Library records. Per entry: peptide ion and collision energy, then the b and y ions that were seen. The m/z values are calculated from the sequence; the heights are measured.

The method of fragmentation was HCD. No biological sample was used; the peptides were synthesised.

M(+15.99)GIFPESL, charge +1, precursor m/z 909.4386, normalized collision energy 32
132.102: 3.00% "y1"
205.064: 21.00% "b2"
219.134: 5.00% "y2"
318.148: 100.00% "b3"
348.177: 4.00% "y3"
445.229: 75.00% "y4"
465.217: 9.00% "b4"
592.298: 31.01% "y5"
691.312: 2.00% "b6"

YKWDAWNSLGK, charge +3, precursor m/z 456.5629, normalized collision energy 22
147.113: 4.00% "y1"
202.629: 2.00% "y4 2+"
204.134: 18.01% "y2"
259.650: 7.00% "y5 2+"
292.166: 11.00% "b2"
297.140: 5.00% "b4 2+"
317.218: 12.00% "y3"
332.658: 14.00% "b5 2+"
352.690: 17.00% "y6 2+"
388.208: 2.00% "y7 2+"
404.250: 46.00% "y4"
425.698: 33.01% "b6 2+"
478.245: 3.00% "b3"
482.719: 11.00% "b7 2+"
518.293: 100.00% "y5"
526.235: 3.00% "b8 2+"
538.762: 4.00% "y9 2+"
593.272: 10.00% "b4"
602.809: 14.00% "y10 2+"
611.288: 2.00% "b10 2+"
664.309: 35.01% "b5"
704.373: 21.00% "y6"
775.410: 3.00% "y7"
850.388: 7.00% "b6"
964.431: 1.00% "b7"

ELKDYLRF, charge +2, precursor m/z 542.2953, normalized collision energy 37
166.086: 26.00% "y1"
322.187: 7.00% "y2"
421.232: 17.00% "y6 2+"
435.271: 12.00% "y3"
459.756: 18.99% "b7 2+"
477.774: 3.00% "y7 2+"
486.256: 3.00% "b4"
598.335: 56.98% "y4"
713.362: 100.00% "y5"
841.457: 47.00% "y6"
954.541: 3.00% "y7"